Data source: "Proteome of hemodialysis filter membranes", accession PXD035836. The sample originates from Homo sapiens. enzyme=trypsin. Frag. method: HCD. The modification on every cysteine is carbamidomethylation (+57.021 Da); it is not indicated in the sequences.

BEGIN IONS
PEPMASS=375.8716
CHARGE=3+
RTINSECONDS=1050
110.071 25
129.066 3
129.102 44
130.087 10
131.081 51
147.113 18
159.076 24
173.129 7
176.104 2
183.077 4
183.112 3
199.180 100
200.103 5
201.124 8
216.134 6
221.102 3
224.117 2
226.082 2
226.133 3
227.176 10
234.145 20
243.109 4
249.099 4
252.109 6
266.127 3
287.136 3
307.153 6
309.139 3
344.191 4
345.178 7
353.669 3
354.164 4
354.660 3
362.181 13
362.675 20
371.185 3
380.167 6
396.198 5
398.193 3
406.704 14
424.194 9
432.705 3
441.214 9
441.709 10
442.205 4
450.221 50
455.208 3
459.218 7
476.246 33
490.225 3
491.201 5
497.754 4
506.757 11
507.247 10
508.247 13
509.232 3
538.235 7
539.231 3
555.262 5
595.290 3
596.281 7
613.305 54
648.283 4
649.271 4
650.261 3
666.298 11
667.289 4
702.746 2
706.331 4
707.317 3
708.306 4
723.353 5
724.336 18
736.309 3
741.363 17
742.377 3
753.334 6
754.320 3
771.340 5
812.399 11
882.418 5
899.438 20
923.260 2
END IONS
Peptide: LISAQHNQSK
How sure: 99%
Lower-ranked matches: none in contention
PTMs: none
Elemental formula: C47H80N16O16
Theoretical neutral mass: 1124.5938 Da
Precursor mass error: -0.8 ppm
Intensity explained: 80%
Bonds covered: 8 of 9
Protein: Spectrin alpha chain, erythrocytic 1 (SPTA1, P02549)
Neutral mass: 1124.593 Da
Residues whose order the peaks leave open: N7-Q8
Peak identities: 147.113 -> y1 +K; 234.145 -> y2 +S; 476.246 -> y4 +NQ; 613.305 -> y5 +H; 307.153 -> y5²⁺; 741.363 -> y6 +Q; 371.185 -> y6²⁺; 812.399 -> y7 +A; 406.704 -> y7²⁺; 899.438 -> y8 +S; 450.221 -> y8²⁺; 506.757 -> y9²⁺ +I; 227.176 -> b2 +LI; 129.102 -> y1-H2O; 130.087 -> y1-NH3; 216.134 -> y2-H2O; 344.191 -> y3-H2O; 345.178 -> y3-NH3; 459.218 -> y4-NH3; 595.290 -> y5-H2O; 596.281 -> y5-NH3; 723.353 -> y6-H2O; 724.336 -> y6-NH3; 362.181 -> y6-H2O²⁺; 362.675 -> y6-NH3²⁺; 398.193 -> y7-NH3²⁺; 441.214 -> y8-H2O²⁺; 441.709 -> y8-NH3²⁺; 497.754 -> y9-H2O²⁺; 199.180 -> a2; 131.081 -> internal SA-CO; 159.076 -> internal SA; 173.129 -> internal IS-CO; 183.112 -> internal IS-H2O; 200.103 -> internal AQ; 201.124 -> internal IS; 243.109 -> internal NQ; 252.109 -> internal HN; 287.136 -> internal SAQ; 380.167 -> internal QHN; 424.194 -> internal SAQH; 110.071 -> imm. H